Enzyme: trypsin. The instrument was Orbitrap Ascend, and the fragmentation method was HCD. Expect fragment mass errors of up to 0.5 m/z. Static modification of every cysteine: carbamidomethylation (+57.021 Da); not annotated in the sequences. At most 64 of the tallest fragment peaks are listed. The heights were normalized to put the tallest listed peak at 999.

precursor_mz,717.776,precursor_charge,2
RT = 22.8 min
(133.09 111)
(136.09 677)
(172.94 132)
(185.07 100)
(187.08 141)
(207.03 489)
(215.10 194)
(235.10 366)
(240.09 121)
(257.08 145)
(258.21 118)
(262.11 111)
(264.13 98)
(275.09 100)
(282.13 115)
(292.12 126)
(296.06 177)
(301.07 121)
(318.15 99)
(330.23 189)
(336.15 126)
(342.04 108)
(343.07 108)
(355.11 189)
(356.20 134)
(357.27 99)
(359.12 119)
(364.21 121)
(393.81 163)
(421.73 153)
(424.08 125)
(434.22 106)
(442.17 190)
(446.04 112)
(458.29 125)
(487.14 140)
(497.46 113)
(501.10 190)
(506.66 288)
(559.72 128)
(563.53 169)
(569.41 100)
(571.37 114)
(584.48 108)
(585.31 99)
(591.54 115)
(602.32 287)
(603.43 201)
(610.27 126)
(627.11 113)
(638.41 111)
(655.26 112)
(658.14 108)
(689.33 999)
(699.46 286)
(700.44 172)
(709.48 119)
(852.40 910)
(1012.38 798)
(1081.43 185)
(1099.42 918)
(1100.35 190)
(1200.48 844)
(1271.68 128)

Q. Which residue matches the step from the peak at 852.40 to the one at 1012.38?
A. Here the gap is 159.98, a match for cysteine (C) with carbamidomethylation with its residue mass of 160.03.

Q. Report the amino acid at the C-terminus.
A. Arginine, R.

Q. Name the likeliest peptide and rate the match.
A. {"YATSCYSCCPR(+10)": "confident, 99%"}

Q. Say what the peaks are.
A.
ion	m/z
y1	185.07
y2	282.13
y3	442.17
y4	602.32
y5	689.33
y6	852.40
y7	1012.38
y8	1099.42
y9	1200.48
b2	235.10
b3	336.15
y2-H2O	264.13
y8-H2O	1081.43
b3-H2O	318.15
a2	207.03
y8 isotope	1100.35

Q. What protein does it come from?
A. Bifunctional coenzyme A synthase (COASY, Q13057), residues 136 to 146.

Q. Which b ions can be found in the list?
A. b2 and b3.